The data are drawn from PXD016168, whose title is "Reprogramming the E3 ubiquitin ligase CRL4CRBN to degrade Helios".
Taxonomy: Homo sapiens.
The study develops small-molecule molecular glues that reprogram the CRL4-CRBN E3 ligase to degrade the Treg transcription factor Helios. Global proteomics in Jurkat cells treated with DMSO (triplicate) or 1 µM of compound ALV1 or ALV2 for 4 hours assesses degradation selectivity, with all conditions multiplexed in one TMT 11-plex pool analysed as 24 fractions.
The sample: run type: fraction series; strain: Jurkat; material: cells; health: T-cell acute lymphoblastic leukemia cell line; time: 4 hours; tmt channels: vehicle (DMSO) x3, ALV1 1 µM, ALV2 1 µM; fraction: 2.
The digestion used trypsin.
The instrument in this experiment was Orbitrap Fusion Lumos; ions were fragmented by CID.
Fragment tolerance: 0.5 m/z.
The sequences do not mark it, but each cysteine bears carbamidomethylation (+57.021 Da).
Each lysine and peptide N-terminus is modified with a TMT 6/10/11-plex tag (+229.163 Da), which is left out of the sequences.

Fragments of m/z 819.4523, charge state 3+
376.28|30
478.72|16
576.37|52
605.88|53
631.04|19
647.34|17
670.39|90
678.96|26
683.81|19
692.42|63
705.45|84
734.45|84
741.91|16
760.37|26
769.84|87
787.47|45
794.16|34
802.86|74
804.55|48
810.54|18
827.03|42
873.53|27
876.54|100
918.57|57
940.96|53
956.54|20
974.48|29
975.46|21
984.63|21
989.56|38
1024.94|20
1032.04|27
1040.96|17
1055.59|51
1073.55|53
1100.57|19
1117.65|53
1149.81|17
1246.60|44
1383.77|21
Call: SSENILTVHEQANVESLK - 0.99
Modified residues: only the fixed ones
Calculated mass: 2455.3324 Da
Bond coverage: 14 of 17
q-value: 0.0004
Organism: Homo sapiens
Neutral mass: 2455.335 Da
Stretches of unproven order: S1-N4
Peak annotations: 876.54 b(14)²⁺ | 670.39 b(10)²⁺ | 769.84 b(12)²⁺ | 705.45 y(4) | 734.45 b(11)²⁺ | 692.42 y(10)²⁺ | 918.57 y(6) | 1073.55 b(8) | 940.96 b(15)²⁺ | 1117.65 y(8) | 605.88 b(9)²⁺ | 576.37 y(3) | 1055.59 b(8)-H2O | 804.55 y(5) | 787.47 y(5)-NH3 | 1246.60 y(9) | 827.03 b(13)²⁺ | 989.56 y(7) | 376.28 y(1) | 974.48 b(7) | 873.53 b(6) | 1032.04 b(17)-H2O²⁺ | 760.37 b(5) | 984.63 b(16)²⁺ | 975.46 b(7) M+1 | 1383.77 y(10) | 956.54 b(7)-H2O | 683.81 y(10)-NH3²⁺ or y(10)-H2O²⁺ | 1100.57 y(8)-NH3 | 647.34 b(4) | 1040.96 b(17)²⁺ | 741.91 y(11)²⁺